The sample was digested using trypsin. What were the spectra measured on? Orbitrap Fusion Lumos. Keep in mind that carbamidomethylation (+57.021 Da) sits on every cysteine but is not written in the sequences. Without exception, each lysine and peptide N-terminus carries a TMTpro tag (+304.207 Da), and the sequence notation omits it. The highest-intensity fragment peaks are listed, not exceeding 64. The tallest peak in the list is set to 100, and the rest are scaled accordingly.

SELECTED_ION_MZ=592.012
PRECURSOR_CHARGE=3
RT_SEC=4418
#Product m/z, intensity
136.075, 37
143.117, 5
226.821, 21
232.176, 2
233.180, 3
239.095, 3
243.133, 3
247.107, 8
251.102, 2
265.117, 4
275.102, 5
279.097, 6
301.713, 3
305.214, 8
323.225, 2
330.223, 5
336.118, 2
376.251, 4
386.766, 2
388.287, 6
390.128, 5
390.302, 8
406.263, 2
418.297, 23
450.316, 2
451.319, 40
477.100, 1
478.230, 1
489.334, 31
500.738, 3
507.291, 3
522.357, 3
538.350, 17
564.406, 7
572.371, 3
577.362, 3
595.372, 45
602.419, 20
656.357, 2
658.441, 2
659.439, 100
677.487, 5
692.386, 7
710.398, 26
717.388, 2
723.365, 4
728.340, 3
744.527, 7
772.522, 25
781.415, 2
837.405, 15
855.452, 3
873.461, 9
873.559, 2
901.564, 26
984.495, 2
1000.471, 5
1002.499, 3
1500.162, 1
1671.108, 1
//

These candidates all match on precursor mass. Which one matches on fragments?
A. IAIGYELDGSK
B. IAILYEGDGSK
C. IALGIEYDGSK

Option: C; peptide: IALGIEYDGSK.

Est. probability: 99%
Peak assignments:
  136.075 imm(Y)
  243.133 internal IE
  251.102 internal YD-CO
  279.097 internal YD
  305.214 intact tag
  336.118 internal YDG
  390.302 a_1
  418.297 b_1
  451.319 y_1
  489.334 b_2
  538.350 y_2
  577.362 y_3-H2O
  595.372 y_3
  602.419 b_3
  659.439 b_4
  692.386 y_4-H2O
  710.398 y_4
  744.527 a_5
  772.522 b_5
  855.452 y_5-H2O
  873.461 y_5
  901.564 b_6
  984.495 y_6-H2O
  1002.499 y_6
Likely co-fragmented peptide: AMSENYVLLK, charge 3, m/z 592.68; its peaks: b_2 507.291, y_2 564.406, y_3 677.487, b_4 723.365, b_5 837.405, b_6 1000.471